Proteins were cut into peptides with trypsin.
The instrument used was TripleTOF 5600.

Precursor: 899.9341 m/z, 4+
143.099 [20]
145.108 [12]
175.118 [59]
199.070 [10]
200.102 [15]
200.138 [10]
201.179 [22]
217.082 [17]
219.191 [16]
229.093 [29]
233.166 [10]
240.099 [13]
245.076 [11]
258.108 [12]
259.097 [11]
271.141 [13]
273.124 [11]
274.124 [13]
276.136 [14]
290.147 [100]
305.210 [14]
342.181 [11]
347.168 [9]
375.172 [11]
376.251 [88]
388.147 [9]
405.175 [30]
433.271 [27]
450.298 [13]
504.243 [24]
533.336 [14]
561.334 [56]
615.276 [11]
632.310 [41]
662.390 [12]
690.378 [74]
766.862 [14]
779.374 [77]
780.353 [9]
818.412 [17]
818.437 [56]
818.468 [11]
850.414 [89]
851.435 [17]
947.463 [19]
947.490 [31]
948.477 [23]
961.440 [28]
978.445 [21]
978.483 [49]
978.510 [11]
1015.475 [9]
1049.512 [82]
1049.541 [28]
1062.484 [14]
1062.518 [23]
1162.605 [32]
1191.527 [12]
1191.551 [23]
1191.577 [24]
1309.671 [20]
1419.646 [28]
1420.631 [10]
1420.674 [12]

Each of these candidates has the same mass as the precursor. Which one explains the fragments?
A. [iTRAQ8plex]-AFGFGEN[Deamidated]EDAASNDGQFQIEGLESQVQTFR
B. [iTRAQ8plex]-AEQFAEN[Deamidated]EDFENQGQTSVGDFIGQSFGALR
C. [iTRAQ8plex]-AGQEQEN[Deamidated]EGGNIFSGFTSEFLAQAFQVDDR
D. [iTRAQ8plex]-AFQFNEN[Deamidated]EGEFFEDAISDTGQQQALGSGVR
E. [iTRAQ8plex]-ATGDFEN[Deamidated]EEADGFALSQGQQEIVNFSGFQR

Final answer: C, [iTRAQ8plex]-AGQEQEN[Deamidated]EGGNIFSGFTSEFLAQAFQVDDR.

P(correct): 0.95
Annotation: 175.118 y1, 200.102 internal AQ, 217.082 internal SE, 229.093 internal GGN, 240.099 internal QE-H2O, 258.108 internal QE, 271.141 internal AQA, 273.124 y2-NH3, 276.136 internal FQ, 290.147 y2, 342.181 internal GGNI, 376.251 b1, 388.147 y3-NH3, 405.175 y3, 433.271 b2, 504.243 y4, 533.336 a3, 561.334 b3, 615.276 y5-NH3, 632.310 y5, 690.378 b4, 779.374 y6, 818.437 b5, 850.414 y7, 947.463 b6, 961.440 y8-NH3, 978.483 y8, 1049.512 y9, 1062.484 b7, 1162.605 y10, 1191.551 b8, 1309.671 y11, 1419.646 b11, 1420.674 y12-H2O